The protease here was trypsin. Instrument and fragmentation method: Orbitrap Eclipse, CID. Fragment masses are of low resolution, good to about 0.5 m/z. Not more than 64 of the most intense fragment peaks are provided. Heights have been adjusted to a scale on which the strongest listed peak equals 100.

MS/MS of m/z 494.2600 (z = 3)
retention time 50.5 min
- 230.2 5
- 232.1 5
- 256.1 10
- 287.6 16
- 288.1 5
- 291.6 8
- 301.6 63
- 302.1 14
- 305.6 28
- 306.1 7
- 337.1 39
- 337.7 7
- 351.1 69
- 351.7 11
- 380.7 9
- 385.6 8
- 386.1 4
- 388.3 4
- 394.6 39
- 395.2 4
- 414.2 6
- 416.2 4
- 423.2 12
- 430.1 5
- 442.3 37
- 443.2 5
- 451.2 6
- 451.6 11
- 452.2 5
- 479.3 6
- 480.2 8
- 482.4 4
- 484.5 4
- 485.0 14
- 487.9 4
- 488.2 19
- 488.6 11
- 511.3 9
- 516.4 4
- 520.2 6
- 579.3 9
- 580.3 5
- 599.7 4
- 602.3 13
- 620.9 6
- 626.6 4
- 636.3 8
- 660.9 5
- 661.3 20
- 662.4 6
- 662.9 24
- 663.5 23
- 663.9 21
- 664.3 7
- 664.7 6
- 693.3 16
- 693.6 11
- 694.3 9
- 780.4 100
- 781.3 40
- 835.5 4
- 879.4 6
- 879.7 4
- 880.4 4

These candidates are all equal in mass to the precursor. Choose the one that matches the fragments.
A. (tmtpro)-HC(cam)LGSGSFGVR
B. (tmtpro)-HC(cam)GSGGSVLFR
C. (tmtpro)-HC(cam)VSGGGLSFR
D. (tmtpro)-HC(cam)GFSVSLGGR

Final answer: C, (tmtpro)-HC(cam)VSGGGLSFR. Number of matched b and y ions: 6 for A, 7 for B, 15 for C and 6 for D.

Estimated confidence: 99%
Marked peaks:
301.6,b2²⁺
351.1,b3²⁺
394.6,b4²⁺
423.2,b5²⁺
442.3,b1
443.2,b1+i
451.6,b6²⁺
480.2,b7²⁺
488.2,precursor-H2O³⁺
511.3,y10-H2O²⁺
579.3,y5
602.3,b2
636.3,y6
693.3,y7
780.4,y8
781.3,y8+i
879.4,y9